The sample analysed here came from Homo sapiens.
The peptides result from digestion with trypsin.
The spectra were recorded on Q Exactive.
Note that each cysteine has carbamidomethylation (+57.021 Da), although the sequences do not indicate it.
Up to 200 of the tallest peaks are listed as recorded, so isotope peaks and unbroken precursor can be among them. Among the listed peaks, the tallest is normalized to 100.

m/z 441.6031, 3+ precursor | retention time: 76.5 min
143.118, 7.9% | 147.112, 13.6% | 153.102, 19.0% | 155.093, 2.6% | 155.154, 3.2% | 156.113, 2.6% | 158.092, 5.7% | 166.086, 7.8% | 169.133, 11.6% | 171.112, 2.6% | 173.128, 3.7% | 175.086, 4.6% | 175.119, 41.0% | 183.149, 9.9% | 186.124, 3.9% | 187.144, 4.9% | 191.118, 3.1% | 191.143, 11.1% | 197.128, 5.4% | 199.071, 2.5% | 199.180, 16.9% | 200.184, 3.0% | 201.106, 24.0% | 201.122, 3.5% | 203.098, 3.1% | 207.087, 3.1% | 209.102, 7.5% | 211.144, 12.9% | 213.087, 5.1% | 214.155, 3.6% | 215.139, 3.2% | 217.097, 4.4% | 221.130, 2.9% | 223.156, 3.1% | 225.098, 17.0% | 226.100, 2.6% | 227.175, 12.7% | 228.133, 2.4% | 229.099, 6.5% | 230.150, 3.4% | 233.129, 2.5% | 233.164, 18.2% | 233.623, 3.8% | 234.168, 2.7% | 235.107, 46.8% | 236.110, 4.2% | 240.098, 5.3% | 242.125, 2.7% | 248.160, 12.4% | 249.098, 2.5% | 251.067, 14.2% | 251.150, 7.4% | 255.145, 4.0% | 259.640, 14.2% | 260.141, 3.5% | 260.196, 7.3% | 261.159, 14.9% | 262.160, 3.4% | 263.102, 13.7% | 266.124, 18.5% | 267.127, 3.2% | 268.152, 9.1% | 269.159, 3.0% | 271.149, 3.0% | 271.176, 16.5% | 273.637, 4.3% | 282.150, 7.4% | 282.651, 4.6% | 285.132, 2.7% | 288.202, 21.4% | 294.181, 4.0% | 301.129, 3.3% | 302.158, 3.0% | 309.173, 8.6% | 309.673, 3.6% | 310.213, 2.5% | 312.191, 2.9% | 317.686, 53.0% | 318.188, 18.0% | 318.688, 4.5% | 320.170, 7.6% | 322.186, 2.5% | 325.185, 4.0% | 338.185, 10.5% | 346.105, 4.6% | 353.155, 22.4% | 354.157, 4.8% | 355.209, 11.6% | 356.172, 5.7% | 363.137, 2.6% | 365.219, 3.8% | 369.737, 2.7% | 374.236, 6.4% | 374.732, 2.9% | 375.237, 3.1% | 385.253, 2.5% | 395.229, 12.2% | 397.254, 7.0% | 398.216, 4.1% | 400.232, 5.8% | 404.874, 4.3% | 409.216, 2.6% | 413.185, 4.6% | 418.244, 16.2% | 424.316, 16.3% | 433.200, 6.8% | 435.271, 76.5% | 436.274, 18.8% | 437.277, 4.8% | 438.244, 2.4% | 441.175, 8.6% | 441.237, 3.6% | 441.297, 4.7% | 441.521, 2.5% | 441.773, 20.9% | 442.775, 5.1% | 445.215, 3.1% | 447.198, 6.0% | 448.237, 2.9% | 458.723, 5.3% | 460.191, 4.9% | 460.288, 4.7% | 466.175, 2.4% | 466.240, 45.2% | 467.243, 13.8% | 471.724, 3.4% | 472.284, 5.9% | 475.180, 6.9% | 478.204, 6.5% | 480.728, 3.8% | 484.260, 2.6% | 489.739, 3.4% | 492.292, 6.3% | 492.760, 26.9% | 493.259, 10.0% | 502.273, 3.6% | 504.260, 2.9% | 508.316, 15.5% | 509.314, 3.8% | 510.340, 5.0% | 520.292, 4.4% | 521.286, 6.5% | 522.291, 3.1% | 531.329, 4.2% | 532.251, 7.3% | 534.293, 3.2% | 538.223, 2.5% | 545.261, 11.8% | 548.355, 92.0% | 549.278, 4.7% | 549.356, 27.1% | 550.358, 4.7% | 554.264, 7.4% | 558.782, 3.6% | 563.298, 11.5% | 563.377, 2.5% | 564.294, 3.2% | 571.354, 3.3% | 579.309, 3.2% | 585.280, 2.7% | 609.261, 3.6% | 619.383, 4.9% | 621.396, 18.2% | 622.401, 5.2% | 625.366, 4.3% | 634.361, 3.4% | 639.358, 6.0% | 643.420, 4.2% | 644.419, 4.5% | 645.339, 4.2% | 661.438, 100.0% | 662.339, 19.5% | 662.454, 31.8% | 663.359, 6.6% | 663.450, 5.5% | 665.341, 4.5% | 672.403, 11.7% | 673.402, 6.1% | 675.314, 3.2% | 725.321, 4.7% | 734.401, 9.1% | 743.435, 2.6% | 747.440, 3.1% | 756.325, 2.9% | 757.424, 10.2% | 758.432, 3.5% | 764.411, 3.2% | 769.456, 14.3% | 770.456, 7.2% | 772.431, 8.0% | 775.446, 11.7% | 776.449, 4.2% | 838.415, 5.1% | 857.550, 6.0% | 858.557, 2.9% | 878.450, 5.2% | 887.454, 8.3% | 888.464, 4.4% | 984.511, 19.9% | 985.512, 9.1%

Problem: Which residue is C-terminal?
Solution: Arginine, R.

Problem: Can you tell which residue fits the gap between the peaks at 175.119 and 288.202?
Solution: gap=113.083; residue=leucine or isoleucine (L/I); residue mass=113.084

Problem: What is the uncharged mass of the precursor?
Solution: 1321.787 Da, from (m/z − 1.00728) × 3.

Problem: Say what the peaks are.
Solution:
| m/z | ion |
|---|---|
| 175.119 | y1 |
| 288.202 | y2 |
| 435.271 | y3 |
| 548.355 | y4 |
| 661.438 | y5 |
| 201.122 | b2 |
| 338.185 | b3 |
| 466.240 | b4 |
| 233.623 | b4++ |
| 563.298 | b5 |
| 282.150 | b5++ |
| 775.446 | b7 |
| 158.092 | y1-NH3 |
| 271.176 | y2-NH3 |
| 418.244 | y3-NH3 |
| 531.329 | y4-NH3 |
| 320.170 | b3-H2O |
| 273.637 | b5-NH3++ |
| 645.339 | b6-NH3 |
| 173.128 | a2 |
| 438.244 | a4 |
| 310.213 | internal PVL |
| 325.185 | internal QPV |
| 353.155 | internal SHQ |
| 282.651 | b5++ 13C |
| 354.157 | internal SHQ 13C |
| 436.274 | y3 13C |
| 437.277 | y3 13C2 |
| 467.243 | b4 13C |
| 549.356 | y4 13C |
| 550.358 | y4 13C2 |
| 776.449 | b7 13C |

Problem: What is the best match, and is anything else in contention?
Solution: LSHQPVLLFLR (almost certain, 99%)
Probable second peptide in the scan: IPMPDFDLHLK/3 at m/z 442.57, with y1 147.112, b2 211.144, y2 260.196, y3 397.254, y4 510.340, b5 554.264, y5 625.366, y6 772.431, y8 984.511